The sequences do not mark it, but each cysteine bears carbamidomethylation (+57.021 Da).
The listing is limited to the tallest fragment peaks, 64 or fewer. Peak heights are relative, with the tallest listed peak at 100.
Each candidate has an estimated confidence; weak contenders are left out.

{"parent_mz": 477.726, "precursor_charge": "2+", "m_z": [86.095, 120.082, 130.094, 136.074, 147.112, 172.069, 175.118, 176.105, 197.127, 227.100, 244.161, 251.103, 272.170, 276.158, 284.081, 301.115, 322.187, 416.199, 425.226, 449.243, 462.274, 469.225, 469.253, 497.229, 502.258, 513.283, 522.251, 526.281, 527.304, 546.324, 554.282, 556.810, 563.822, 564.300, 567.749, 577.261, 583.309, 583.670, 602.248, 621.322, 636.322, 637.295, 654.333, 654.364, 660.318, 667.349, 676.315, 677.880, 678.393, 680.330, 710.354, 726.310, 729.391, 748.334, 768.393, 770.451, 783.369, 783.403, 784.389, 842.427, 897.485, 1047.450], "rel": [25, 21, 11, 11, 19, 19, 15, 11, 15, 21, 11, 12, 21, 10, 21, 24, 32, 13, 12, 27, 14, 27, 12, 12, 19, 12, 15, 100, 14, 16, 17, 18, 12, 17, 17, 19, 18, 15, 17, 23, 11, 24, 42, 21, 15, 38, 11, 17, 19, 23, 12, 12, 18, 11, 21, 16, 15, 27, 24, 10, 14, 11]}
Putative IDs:
- GNEQGFFR: very high, 99%
Elemental formula: C42H59N13O13
Calculated monoisotopic mass: 953.4355 Da
Intensity explained: 24%
Bonds covered: 6 of 7
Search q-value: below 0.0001
Annotated peaks:
175.118	y1
322.187	y2
469.253	y3
526.281	y4
654.333	y5
783.369	y6
172.069	b2
301.115	b3
120.082	immonium F

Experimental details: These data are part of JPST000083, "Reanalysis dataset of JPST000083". The sample comes from Homo sapiens. Deep proteome profiling of a human induced pluripotent stem cell line by single-shot LC-MS/MS on a two-meter monolithic silica C18 capillary column without prefractionation. there are no experimental groups. Sample conditions: strain: 414C2 induced pluripotent stem cell line; material: cells. Digestion: trypsin. Instrument used: TripleTOF 5600.